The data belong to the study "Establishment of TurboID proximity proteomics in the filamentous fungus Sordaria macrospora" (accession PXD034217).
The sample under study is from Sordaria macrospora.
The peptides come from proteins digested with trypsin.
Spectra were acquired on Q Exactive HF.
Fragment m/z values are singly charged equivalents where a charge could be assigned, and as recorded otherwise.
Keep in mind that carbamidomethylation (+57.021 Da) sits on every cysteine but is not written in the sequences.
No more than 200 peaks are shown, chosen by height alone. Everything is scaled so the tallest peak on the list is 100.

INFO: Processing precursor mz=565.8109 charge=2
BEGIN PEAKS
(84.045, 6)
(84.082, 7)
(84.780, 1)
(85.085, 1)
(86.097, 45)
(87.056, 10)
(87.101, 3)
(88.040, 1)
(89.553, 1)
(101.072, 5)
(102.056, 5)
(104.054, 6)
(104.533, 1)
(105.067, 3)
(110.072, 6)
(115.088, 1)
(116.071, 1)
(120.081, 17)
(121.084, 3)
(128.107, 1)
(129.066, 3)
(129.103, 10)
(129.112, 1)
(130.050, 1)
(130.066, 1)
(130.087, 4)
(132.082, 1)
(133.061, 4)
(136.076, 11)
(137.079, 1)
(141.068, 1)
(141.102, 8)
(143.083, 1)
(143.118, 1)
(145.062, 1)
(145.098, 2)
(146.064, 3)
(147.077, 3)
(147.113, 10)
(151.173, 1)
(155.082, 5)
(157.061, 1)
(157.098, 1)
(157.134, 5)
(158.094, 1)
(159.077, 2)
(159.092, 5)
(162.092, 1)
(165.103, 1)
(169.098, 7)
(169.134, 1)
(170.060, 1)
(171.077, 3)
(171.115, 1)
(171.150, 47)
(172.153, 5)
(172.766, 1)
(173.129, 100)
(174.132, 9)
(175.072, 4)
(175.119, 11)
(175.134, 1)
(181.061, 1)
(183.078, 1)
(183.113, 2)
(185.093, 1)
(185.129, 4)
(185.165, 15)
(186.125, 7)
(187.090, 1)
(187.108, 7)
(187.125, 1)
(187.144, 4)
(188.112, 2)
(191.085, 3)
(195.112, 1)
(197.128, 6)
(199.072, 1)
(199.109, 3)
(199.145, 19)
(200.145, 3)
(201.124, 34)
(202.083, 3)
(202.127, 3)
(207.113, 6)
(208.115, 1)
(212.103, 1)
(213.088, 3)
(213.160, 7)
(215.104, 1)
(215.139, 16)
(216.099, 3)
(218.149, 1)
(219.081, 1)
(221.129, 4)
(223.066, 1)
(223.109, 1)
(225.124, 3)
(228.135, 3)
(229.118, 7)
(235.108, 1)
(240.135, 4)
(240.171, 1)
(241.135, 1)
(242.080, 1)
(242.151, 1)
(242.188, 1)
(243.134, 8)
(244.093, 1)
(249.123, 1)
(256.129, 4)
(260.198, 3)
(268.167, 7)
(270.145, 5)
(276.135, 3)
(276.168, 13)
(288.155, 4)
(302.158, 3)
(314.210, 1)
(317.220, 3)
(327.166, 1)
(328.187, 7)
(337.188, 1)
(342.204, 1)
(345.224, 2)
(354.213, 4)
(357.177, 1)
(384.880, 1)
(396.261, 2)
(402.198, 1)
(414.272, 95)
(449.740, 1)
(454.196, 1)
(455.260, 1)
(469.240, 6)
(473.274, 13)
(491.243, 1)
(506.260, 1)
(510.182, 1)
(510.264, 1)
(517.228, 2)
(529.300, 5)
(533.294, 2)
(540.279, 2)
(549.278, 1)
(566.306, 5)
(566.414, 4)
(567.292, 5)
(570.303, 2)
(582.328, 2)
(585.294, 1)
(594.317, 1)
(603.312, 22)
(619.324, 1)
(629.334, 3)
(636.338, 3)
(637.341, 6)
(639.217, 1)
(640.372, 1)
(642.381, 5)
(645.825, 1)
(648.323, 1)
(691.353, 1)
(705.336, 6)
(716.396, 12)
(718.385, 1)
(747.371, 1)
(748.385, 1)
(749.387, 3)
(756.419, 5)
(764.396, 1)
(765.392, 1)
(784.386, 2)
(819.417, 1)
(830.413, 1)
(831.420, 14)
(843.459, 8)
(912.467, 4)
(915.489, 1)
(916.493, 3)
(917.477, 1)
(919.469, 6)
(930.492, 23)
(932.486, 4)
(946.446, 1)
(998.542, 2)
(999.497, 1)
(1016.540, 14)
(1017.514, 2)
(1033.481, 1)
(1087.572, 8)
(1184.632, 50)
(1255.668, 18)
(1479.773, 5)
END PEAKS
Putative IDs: {"SLSSNLDPGLK": "90%"}
Calculated monoisotopic mass: 1129.5979 Da; Error: +8.3 ppm; Intensity explained: 38%; Bond coverage: 8 of 10; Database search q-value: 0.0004; From protein: Lccl domain-containing protein (SMACR_05177, A0A8S8ZSJ7); Protein positions: 21-31; Order taken from the database: S1-L2, S4-N5
Fragment annotation:
147.113,y1 +K
260.198,y2 +L
317.220,y3 +G
414.272,y4 +P
529.300,y5 +D
642.381,y6 +L
843.459,y8 +SN
930.492,y9 +S
201.124,b2 +SL
288.155,b3 +S
129.103,y1-H2O
130.087,y1-NH3
242.188,y2-H2O
396.261,y4-H2O
183.113,b2-H2O
270.145,b3-H2O
357.177,b4-H2O
585.294,b6-NH3
173.129,a2
268.167,internal-PGL
402.198,internal-LSSN
84.082,K-NH3 immonium
86.097,L/I immonium
87.056,N immonium
88.040,D immonium
85.085,K-NH3 immonium M+1
87.101,L/I immonium M+1
174.132,a2 M+1
175.134,a2 M+2
202.127,b2 M+1